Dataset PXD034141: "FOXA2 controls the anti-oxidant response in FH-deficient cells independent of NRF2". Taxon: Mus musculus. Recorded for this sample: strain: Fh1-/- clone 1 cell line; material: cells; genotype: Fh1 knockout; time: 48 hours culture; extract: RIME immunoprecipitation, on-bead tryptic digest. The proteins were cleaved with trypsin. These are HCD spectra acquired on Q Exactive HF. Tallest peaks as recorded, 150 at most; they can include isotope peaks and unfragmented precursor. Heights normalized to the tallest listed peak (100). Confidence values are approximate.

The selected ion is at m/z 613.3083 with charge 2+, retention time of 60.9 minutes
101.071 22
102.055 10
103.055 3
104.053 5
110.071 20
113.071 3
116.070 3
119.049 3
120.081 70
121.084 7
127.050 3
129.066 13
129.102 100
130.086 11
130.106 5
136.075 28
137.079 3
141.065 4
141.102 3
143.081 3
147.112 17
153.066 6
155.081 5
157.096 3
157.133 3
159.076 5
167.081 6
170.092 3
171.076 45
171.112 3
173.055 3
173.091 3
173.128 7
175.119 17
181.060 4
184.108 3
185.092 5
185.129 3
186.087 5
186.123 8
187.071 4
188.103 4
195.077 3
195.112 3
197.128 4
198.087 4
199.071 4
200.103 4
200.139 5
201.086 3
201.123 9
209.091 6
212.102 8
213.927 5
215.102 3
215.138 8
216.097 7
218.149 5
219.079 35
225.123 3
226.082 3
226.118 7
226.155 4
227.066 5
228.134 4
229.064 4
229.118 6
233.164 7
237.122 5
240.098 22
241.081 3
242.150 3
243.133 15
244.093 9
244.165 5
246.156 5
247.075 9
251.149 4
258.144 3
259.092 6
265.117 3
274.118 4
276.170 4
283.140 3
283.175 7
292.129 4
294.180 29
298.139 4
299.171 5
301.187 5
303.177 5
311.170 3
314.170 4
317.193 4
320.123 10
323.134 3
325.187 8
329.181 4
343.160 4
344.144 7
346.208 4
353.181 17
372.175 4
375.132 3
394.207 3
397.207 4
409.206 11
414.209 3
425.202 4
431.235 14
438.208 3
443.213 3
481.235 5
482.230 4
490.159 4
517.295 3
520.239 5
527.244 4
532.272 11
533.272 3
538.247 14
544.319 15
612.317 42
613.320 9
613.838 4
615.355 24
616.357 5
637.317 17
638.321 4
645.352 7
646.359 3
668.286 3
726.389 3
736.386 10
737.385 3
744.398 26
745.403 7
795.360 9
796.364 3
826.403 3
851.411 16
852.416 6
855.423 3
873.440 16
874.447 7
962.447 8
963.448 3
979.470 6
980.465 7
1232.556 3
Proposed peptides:
1. [-17.0265]-QQLEEALNAAR (very high)
Elemental formula: C51H84N16O19; Calculated monoisotopic mass: 1224.6099 Da; Error: -6.4 ppm; Explained intensity: 20%; Bond coverage: 9 of 10; Protein match: Cingulin (Cgn, A0A5F8MPT6); Protein positions: 764-774; Taxon: Mus musculus; Measured neutral mass: 1224.602 Da
Fragment matches:
y1 175.12
y2 246.16
y3 317.19
y4 431.24
y5 544.32
y6 615.36
y7 744.40
y8 873.44
b2 240.10
b3 353.18
b9 980.47
y4-17 414.21
y7-18 726.39
y8-18 855.42
b9-18 962.45
a2 212.10
a3 325.19
imm Q 101.07
imm E 102.06
y6 iso1 616.36
y7 iso1 745.40
y8 iso1 874.45
b9-18 iso1 963.45